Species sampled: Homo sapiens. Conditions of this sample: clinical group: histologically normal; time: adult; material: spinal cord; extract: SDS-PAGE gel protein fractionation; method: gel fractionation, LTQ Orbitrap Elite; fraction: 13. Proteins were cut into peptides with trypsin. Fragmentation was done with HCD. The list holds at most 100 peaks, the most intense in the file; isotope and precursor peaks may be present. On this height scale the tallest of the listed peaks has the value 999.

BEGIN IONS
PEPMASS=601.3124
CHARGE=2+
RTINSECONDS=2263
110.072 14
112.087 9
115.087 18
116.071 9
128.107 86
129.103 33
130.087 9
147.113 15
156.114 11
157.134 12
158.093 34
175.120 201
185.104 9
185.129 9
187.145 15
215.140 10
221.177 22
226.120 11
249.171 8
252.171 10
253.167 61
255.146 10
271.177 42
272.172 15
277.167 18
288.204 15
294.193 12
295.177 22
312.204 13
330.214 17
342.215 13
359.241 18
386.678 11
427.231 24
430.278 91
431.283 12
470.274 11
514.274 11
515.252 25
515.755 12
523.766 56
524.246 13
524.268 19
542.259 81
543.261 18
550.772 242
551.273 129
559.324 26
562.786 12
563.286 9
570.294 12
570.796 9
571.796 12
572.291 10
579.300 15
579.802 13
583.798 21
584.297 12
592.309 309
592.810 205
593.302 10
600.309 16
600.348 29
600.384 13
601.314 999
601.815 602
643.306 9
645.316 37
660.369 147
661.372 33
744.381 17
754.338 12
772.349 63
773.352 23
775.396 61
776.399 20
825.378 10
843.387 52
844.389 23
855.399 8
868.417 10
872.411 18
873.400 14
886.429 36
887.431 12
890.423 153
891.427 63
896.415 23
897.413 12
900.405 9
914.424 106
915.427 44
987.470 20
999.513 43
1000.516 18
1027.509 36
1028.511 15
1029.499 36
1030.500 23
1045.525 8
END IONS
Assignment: [Acetyl]-LRDDTEAAIR
ID confidence: very high, 99%
Not ruled out: none close
Formula: C49H84N16O19
Precursor mass error: +0.3 ppm
Bonds covered: 9 of 9
Organism: Homo sapiens
Stretches of unproven order: none
Labelled peaks: 175.120 y1, 288.204 y2, 359.241 y3, 430.278 y4, 559.324 y5, 660.369 y6, 775.396 y7, 890.423 y8, 523.766 y9++, 312.204 b2, 427.231 b3, 542.259 b4, 643.306 b5, 772.349 b6, 386.678 b6++, 843.387 b7, 914.424 b8, 1027.509 b9, 158.093 y1-NH3, 271.177 y2-NH3, 342.215 y3-NH3, 872.411 y8-H2O, 873.400 y8-NH3, 1029.499 y9-NH3, 515.252 y9-NH3++, 294.193 b2-H2O, 295.177 b2-NH3, 524.246 b4-H2O, 754.338 b6-H2O, 825.378 b7-H2O, 896.415 b8-H2O, 128.107 a1, 886.429 a8, 999.513 a9, 592.309 prec-H2O++, 601.314 prec++, 157.134 internal AI-CO, 185.129 internal AI, 112.087 Imm-R-NH3, 431.283 y4 M+1, 515.755 y9-NH3++ M+1, 524.268 y9++ M+1, 543.261 b4 M+1, 592.810 prec-H2O++ M+1, 601.815 prec++ M+1, 661.372 y6 M+1, 773.352 b6 M+1, 776.399 y7 M+1, 844.389 b7 M+1, 887.431 a8 M+1, 891.427 y8 M+1, 897.413 b8-H2O M+1, 915.427 b8 M+1, 1000.516 a9 M+1, 1028.511 b9 M+1, 1030.500 y9-NH3 M+1